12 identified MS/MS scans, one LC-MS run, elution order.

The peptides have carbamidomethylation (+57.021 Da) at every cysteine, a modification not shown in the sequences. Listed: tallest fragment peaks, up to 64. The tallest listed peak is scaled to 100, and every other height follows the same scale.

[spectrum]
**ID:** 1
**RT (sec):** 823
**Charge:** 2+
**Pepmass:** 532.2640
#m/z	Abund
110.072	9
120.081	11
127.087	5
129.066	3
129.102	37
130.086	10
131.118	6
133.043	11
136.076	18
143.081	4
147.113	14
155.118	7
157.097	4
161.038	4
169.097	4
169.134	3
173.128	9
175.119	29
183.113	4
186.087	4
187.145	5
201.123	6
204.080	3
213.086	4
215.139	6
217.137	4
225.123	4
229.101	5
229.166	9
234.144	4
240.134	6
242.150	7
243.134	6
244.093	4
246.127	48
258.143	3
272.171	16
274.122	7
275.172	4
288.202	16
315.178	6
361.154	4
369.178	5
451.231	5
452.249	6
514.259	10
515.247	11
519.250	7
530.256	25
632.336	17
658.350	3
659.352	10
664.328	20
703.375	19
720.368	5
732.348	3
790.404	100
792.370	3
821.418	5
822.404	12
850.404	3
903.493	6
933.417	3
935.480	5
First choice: CLSALQSER
Confidence: high, 99%
Close rivals: none
Modifications: only the fixed ones | Taxon: Apis mellifera | Residues whose order the peaks leave open: Q6-E8
Fragment ions: y7 at 790.404 | a2 at 246.127 | y1 at 175.119 | y6 at 703.375 | y5 at 632.336 | a1 at 133.043 | y4 at 519.250 | b2 at 274.122 | y8 at 903.493 | y8²⁺ at 452.249 | b3 at 361.154

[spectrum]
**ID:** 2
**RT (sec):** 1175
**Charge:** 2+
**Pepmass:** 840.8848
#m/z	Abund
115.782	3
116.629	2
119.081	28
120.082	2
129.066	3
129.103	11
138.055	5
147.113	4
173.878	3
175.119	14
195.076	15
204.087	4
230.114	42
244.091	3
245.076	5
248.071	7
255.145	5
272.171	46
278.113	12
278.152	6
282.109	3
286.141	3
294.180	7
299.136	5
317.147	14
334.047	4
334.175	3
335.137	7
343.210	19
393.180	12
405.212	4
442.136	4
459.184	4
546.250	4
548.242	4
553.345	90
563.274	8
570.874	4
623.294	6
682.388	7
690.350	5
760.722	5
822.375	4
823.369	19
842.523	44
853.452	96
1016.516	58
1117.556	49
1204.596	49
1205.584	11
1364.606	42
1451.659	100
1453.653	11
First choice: TQSCSTYGNEPLAPR
Confidence: high, 99%
Close rivals: none
Modifications: only the fixed ones | Taxon: Apis mellifera | Residues whose order the peaks leave open: T1-Q2, G8-N9, P11-L12
Fragment ions: y13 at 1451.659 | y8 at 853.452 | y5 at 553.345 | y9 at 1016.516 | y10 at 1117.556 | y11 at 1204.596 | y2 at 272.171 | b2 at 230.114 | y3 at 343.210 | b3 at 317.147 | y1 at 175.119 | int(YGN) at 335.137 | int(SC) at 248.071 | y6 at 682.388 | b3-H2O at 299.136 | y2-NH3 at 255.145 | int(NE) at 244.091

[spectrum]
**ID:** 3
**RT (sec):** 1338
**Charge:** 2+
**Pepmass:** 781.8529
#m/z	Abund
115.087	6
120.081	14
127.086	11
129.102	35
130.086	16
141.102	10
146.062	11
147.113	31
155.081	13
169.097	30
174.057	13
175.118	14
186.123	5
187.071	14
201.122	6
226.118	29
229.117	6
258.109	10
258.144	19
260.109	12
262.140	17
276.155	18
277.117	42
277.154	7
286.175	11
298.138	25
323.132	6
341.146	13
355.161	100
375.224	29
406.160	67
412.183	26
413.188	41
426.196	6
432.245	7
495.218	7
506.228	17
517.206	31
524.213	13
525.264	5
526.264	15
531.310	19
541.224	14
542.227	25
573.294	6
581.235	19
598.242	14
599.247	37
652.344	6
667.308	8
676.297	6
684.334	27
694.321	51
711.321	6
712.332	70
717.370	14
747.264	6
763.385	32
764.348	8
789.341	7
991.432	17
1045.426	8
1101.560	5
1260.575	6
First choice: (ac)-MEDGENKADVGLDK
Confidence: fairly high, 90%
Close rivals: none
Modifications: acetylation on the N-terminus | Taxon: Apis mellifera | Residues whose order the peaks leave open: E2-D3, G4-K7, A8-D9
Fragment ions: y1-H2O at 129.102 | y1 at 147.113 | y3 at 375.224 | y5 at 531.310 | y2 at 262.140 | y1-NH3 at 130.086 | y7 at 717.370 | b1 at 174.057 | a1 at 146.062 | y4 at 432.245 | y11²⁺ at 573.294

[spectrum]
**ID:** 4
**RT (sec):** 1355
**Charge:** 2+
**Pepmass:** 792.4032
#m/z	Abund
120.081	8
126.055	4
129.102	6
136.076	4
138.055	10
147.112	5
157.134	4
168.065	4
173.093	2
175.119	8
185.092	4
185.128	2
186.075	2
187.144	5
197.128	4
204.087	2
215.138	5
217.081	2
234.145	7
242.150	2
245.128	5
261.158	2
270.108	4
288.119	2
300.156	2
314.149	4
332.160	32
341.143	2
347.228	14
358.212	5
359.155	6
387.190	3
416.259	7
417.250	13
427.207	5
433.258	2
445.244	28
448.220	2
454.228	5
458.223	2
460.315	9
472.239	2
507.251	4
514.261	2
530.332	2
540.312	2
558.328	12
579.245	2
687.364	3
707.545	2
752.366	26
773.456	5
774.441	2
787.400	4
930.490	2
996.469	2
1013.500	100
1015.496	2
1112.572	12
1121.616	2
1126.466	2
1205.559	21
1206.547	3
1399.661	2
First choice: AIDTAVPEQQDQLR
Confidence: high, 99%
Close rivals: none
Modifications: none | Taxon: Apis mellifera | Residues whose order the peaks leave open: A1-I2, T4-A5, P7-E8, Q9-D11, Q12-L13
Fragment ions: y8 at 1013.500 | y9 at 1112.572 | y1 at 175.119 | y3 at 416.259 | b5-H2O at 454.228 | y6 at 787.400 | y8²⁺ at 507.251 | a2 at 157.134 | int(DTA-H2O) at 270.108 | b5 at 472.239 | b3 at 300.156 | y8-NH3 at 996.469 | y12 at 1399.661 | b2 at 185.128 | int(DTA) at 288.119 | y4-NH3 at 514.261

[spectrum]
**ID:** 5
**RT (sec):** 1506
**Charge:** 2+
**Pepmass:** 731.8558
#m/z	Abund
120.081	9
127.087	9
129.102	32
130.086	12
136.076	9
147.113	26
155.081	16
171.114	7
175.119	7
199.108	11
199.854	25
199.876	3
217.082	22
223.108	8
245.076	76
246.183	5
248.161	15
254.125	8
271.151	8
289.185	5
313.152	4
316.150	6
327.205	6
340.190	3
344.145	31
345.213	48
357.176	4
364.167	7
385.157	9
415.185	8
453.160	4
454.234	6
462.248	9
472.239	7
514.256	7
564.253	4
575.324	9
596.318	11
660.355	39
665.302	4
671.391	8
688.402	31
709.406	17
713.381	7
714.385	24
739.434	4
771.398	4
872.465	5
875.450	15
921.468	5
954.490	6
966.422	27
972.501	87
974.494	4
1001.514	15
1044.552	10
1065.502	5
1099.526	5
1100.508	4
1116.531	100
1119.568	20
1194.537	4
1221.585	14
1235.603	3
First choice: DEVFPSQPTSEVK
Confidence: high, 99%
Close rivals: none
Modifications: none | Taxon: Apis mellifera | Residues whose order the peaks leave open: D1-E2, S6-Q7, P8-E11
Fragment ions: y9 at 972.501 | b2 at 245.076 | y6 at 660.355 | y1-H2O at 129.102 | b3 at 344.145 | y1 at 147.113 | a2 at 217.082 | y10 at 1119.568 | y8 at 875.450 | y1-NH3 at 130.086 | immonium F at 120.081 | int(PTSE) at 415.185 | y9-H2O at 954.490 | a3 at 316.150 | y2 at 246.183 | y7-NH3 at 771.398 | int(PSQ) at 313.152
Probable co-eluting peptide: NRVPELYEDPTK (2+, m/z 730.87): y2 at 248.161 | b2 at 271.151 | y3 at 345.213 | b5 at 596.318 | b7 at 872.465 | b9 at 1116.531

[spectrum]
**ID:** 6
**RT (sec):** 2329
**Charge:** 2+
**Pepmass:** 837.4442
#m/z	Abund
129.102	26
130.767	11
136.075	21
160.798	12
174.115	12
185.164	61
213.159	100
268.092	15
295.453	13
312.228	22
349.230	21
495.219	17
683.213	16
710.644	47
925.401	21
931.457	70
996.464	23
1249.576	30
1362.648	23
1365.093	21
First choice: VLVLCGTPTEETLNK
Confidence: fairly high, 90%
Close rivals: none
Modifications: only the fixed ones | Taxon: Apis mellifera | Residues whose order the peaks leave open: V1-L2, C5-T7, P8-K15
Fragment ions: b2 at 213.159 | y8 at 931.457 | a2 at 185.164 | y11 at 1249.576 | y1-H2O at 129.102 | y12 at 1362.648 | b3 at 312.228

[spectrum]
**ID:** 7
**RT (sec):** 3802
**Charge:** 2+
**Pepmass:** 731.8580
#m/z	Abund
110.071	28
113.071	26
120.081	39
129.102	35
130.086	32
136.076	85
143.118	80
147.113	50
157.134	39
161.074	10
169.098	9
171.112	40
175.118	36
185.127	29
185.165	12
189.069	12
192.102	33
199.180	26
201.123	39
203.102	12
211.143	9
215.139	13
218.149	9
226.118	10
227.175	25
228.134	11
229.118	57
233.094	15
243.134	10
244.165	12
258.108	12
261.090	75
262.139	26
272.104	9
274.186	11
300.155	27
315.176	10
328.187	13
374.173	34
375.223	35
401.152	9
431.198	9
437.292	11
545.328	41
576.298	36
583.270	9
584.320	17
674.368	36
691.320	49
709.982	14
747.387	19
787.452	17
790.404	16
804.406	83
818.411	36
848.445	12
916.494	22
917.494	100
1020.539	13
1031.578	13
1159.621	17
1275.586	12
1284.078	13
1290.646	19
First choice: GMTEQEIEGILDK
Confidence: high, 99%
Close rivals: none
Modifications: none | Taxon: Apis mellifera | Residues whose order the peaks leave open: G1-M2, T3-Q5, G9-I10
Fragment ions: y1 at 147.113 | y5 at 545.328 | y6 at 674.368 | y1-H2O at 129.102 | y3 at 375.223 | y1-NH3 at 130.086 | y2 at 262.139 | y8 at 916.494 | y7 at 787.452 | b2 at 189.069 | a2 at 161.074 | b3-H2O at 272.104 | b4-H2O at 401.152
Probable co-eluting peptide: AVMELLIDENSVK (2+, m/z 730.89): b2 at 171.112 | b4 at 431.198 | y5 at 576.298 | y6 at 691.320 | y7 at 804.406 | y8 at 917.494 | y10 at 1159.621

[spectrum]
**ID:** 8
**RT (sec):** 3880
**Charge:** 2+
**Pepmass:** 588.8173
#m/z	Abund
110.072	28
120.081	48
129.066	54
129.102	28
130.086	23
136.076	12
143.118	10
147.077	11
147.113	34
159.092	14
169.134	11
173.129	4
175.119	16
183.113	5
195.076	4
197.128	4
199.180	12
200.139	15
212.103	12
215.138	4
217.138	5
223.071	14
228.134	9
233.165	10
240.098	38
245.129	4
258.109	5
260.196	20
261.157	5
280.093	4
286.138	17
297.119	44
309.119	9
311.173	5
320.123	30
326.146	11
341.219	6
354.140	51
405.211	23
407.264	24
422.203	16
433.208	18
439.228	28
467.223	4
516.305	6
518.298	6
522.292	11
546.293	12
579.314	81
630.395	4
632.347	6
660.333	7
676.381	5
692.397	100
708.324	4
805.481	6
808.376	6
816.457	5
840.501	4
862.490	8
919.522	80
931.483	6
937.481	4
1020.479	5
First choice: EQGGILGDFIK
Confidence: high, 99%
Close rivals: none
Modifications: none | Residues whose order the peaks leave open: E1-Q2
Fragment ions: y6 at 692.397 | y5 at 579.314 | y9 at 919.522 | b4-H2O at 354.140 | immonium F at 120.081 | b3-H2O at 297.119 | b2-H2O at 240.098 | y1 at 147.113 | int(GDF) at 320.123 | y1-H2O at 129.102 | y3 at 407.264 | y1-NH3 at 130.086 | y2 at 260.196 | int(LGDF) at 433.208 | int(LGD) at 286.138 | y4 at 522.292 | int(FI-CO) at 233.165 | int(GGI) at 228.134 | y7 at 805.481 | int(GGIL) at 341.219 | int(FI) at 261.157 | b2 at 258.109 | b5-H2O at 467.223

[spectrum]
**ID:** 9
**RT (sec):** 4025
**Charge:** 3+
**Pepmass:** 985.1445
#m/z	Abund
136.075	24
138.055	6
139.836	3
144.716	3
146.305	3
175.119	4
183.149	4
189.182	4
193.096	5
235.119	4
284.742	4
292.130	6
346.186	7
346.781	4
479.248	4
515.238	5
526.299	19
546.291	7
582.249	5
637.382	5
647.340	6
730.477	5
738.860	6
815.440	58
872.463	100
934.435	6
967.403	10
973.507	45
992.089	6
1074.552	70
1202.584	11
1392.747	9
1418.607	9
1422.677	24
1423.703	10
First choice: IPHMPTTGYYDAALGYQTTGPATSLGGGR
Confidence: fairly high, 90%
Close rivals: none
Modifications: none | Taxon: Apis mellifera | Residues whose order the peaks leave open: I1-M4, P5-L14, G15-Q17, P21-A22, S24-L25
Fragment ions: y10 at 872.463 | y12 at 1074.552 | y9 at 815.440 | y11 at 973.507 | immonium Y at 136.075 | y15 at 1422.677 | y6 at 546.291 | y4 at 346.186 | int(YQ) at 292.130 | y7 at 647.340 | b4 at 479.248 | y1 at 175.119 | int(PH) at 235.119 | a2 at 183.149

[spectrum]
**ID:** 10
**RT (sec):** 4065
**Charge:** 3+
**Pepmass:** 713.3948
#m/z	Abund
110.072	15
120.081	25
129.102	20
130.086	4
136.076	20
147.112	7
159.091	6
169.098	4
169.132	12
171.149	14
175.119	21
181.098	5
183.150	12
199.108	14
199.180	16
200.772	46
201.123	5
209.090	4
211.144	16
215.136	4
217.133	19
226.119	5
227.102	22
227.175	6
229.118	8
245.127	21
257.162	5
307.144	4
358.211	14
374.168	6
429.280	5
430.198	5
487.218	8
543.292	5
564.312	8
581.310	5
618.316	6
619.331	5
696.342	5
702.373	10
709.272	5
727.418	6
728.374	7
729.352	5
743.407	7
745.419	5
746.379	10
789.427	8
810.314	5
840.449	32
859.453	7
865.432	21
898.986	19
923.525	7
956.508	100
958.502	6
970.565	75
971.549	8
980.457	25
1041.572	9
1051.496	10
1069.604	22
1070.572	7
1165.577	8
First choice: LLDPNRVNFLPLQQEVSR
Confidence: fairly high, 90%
Close rivals: none
Modifications: none | Taxon: Apis mellifera | Residues whose order the peaks leave open: P4-F9, Q14-S17
Fragment ions: y8 at 956.508 | immonium F at 120.081 | y9 at 1069.604 | y2-NH3 at 245.127 | y1 at 175.119 | y15²⁺ at 898.986 | a2 at 199.180 | int(FLP) at 358.211 | y6 at 746.379 | y7 at 859.453 | y6-H2O at 728.374 | b2 at 227.175 | y5 at 618.316 | y6-NH3 at 729.352 | int(PNRVN) at 581.310

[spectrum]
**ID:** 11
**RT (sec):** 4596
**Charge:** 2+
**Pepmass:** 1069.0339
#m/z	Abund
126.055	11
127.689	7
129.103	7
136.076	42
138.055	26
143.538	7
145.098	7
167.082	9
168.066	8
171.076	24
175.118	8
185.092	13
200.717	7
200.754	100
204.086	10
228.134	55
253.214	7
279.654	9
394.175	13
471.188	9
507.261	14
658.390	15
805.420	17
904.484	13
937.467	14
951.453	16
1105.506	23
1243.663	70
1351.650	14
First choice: VQITCYEPEIVGLQLCSK
Confidence: fairly high, 90%
Close rivals: none
Modifications: only the fixed ones | Taxon: Apis mellifera | Residues whose order the peaks leave open: V1-Q2, I3-E7, P8-I10, G12-Q14, C16-K18
Fragment ions: y11 at 1243.663 | b2 at 228.134 | immonium Y at 136.076 | y7 at 805.420 | y4 at 507.261 | y8 at 904.484 | y3 at 394.175 | y1-H2O at 129.103

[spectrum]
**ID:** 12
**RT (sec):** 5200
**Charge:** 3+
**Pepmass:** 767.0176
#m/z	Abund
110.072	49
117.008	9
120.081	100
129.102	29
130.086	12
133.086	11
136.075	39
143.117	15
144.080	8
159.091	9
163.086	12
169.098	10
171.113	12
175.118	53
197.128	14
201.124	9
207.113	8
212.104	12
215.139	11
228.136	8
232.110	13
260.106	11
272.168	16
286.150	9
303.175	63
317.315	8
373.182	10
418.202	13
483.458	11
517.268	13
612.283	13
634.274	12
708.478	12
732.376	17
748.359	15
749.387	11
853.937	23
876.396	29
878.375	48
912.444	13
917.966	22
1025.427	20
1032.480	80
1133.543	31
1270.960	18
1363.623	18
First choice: EILNCSSLVEEFSNCVDQR
Confidence: fairly high, 90%
Close rivals: none
Modifications: only the fixed ones | Taxon: Apis mellifera | Residues whose order the peaks leave open: E1-E11, S13-C15
Fragment ions: immonium F at 120.081 | y2 at 303.175 | y1 at 175.118 | y7 at 878.375 | y8 at 1025.427 | b5-H2O at 612.283 | y3 at 418.202 | y4 at 517.268 | a2 at 215.139 | y2-NH3 at 286.150

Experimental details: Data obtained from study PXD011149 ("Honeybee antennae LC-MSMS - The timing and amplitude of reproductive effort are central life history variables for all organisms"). Organism: Apis mellifera. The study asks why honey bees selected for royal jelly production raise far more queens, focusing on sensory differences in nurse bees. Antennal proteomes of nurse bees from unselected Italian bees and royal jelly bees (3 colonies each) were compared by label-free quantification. Digestion enzyme: trypsin. Spectra were acquired on Q Exactive.